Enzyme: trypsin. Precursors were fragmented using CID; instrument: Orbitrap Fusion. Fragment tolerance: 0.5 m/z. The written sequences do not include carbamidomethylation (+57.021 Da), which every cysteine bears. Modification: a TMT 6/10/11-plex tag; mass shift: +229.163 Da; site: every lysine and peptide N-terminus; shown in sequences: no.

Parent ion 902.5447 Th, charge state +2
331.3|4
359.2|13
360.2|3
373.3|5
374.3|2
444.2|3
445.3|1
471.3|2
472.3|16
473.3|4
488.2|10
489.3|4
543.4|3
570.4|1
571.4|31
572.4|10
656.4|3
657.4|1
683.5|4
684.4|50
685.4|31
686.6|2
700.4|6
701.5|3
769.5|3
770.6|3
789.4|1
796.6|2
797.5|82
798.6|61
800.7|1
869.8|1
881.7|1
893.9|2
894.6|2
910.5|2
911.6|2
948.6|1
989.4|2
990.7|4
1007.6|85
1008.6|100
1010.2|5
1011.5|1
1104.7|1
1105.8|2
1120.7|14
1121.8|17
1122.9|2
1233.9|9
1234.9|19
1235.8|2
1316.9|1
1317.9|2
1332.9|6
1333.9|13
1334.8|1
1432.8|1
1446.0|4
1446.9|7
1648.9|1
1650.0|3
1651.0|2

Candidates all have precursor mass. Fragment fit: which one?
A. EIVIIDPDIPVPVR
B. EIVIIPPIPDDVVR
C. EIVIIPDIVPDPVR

B - EIVIIPPIPDDVVR. Matched b and y ions: 11 for A, 17 for B and 13 for C.

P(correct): 99%
Explained peaks: y3 (373.3); y4 (488.2); y6 (700.4); y8 (910.5); y9 (1007.6); y10 (1120.7); y11 (1233.9); y12 (1332.9); y13 (1446.0); b1 (359.2); b2 (472.3); b3 (571.4); b4 (684.4); b5 (797.5); b10 (1316.9); y6-NH3 (683.5); y9-H2O (989.4); y9-NH3 (990.7); a1 (331.3); a2 (444.2); a3 (543.4); a4 (656.4); a5 (769.5); b1 iso1 (360.2); y3 iso1 (374.3); b2 iso1 (473.3); y4 iso1 (489.3); b3 iso1 (572.4); y6 iso1 (701.5)